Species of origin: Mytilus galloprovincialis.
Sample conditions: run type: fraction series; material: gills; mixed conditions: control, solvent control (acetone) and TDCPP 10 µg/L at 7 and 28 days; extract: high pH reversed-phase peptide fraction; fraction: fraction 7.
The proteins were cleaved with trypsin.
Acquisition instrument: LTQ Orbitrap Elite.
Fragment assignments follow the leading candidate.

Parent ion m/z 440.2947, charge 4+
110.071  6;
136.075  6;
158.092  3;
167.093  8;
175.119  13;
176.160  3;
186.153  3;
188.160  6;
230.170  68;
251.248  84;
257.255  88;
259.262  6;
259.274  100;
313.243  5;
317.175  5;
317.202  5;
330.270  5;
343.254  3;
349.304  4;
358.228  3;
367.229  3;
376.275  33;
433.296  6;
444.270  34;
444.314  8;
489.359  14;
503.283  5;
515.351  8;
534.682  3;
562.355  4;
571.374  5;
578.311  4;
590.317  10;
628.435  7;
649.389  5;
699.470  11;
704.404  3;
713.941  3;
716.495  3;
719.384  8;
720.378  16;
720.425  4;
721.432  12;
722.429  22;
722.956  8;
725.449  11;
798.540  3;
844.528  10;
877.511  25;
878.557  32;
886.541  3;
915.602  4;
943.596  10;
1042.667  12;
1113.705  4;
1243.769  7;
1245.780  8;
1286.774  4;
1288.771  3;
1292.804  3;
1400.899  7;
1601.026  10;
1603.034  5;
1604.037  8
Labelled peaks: 376.275 [y1 +K[TMT6plex]], 716.495 [y4 +ALR], 358.228 [b1 +[TMT6plex]-Q], 844.528 [b3 +K[TMT6plex]E], 943.596 [b4 +V], 1042.667 [b5 +V], 1113.705 [b6 +A], 515.351 [y2-NH3], 628.435 [y3-NH3], 699.470 [y4-NH3], 798.540 [y5-NH3], 915.602 [a4], 230.170 [tag ion]
Proposed sequence: [TMT6plex]-QK[TMT6plex]EVVALRK[TMT6plex], good, 90%
Molecular formula: C71[13C]12H147N18[15N]3O19; Intensity explained: 21%; Cleavages seen: 6 of 8; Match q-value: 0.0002; Protein match: Citrate synthase (MGAL_10B048303, A0A8B6C153); Location: 47-55; Species: Mytilus galloprovincialis; Measured neutral mass: 1757.150 Da